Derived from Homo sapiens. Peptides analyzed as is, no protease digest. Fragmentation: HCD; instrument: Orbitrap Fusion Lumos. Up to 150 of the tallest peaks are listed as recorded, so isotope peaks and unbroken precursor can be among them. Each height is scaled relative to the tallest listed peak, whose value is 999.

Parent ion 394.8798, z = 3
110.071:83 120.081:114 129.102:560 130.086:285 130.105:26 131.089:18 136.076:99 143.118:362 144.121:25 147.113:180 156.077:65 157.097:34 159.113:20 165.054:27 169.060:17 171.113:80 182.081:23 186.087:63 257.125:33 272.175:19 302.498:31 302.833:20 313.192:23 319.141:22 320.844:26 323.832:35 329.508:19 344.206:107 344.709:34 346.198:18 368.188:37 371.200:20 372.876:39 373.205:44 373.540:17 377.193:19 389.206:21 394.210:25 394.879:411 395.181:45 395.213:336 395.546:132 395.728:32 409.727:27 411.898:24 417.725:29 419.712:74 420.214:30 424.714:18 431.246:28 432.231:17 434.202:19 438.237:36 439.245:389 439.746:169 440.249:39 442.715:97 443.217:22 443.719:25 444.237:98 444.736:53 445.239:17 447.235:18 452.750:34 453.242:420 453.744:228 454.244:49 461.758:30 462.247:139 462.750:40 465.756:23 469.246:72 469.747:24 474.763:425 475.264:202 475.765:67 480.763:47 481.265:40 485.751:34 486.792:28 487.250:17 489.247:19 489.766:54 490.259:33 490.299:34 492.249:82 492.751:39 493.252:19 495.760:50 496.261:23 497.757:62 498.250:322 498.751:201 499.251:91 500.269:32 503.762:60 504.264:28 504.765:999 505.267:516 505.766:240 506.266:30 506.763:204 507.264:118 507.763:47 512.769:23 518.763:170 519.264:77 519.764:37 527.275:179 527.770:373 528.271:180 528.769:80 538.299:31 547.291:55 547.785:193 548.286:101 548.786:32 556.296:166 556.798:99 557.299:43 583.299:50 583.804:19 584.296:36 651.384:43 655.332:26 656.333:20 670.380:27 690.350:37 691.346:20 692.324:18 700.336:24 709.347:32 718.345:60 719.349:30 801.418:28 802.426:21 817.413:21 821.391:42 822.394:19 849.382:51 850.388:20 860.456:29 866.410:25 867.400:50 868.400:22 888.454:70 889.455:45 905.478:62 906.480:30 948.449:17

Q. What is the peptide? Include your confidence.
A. AVFRGRMSMK
ID confidence: 99%
Alternative assignments: -

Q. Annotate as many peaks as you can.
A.
imm(F) 120.08
y1-H2O 129.10
y1-NH3 130.09
y1-H2O isotope 130.11
y1-NH3 isotope 131.09
a2 143.12
a2 isotope 144.12
y1 147.11
b2 171.11
b6(2+) 344.21
b6(2+) isotope 344.71
y9(3+) 371.20
p-NH3(3+) 389.21
p(3+) 394.88
p(3+) isotope 395.21
p(3+) 2nd isotope 395.55
b7(2+) 409.73
y7-NH3(2+) 424.71
b8-H2O(2+) 444.24
b8-H2O(2+) isotope 444.74
b8-H2O(2+) 2nd isotope 445.24
b8(2+) 453.24
b8(2+) isotope 453.74
b8(2+) 2nd isotope 454.24
y8-H2O(2+) 497.76
y8-NH3(2+) 498.25
y8-NH3(2+) isotope 498.75
y8-NH3(2+) 2nd isotope 499.25
y8(2+) 506.76
y8(2+) isotope 507.26
y8(2+) 2nd isotope 507.76
b9(2+) 518.76
b9(2+) isotope 519.26
b9(2+) 2nd isotope 519.76
y9-H2O(2+) 547.29
y9-NH3(2+) 547.79
y9-NH3(2+) isotope 548.29
y9-NH3(2+) 2nd isotope 548.79
y9(2+) 556.30
y9(2+) isotope 556.80
y9(2+) 2nd isotope 557.30
b6-NH3 670.38
y6-NH3 692.32
y6 709.35
b7-NH3 801.42
b7-NH3 isotope 802.43
b8-NH3 888.45
b8-NH3 isotope 889.46
b8 905.48
b8 isotope 906.48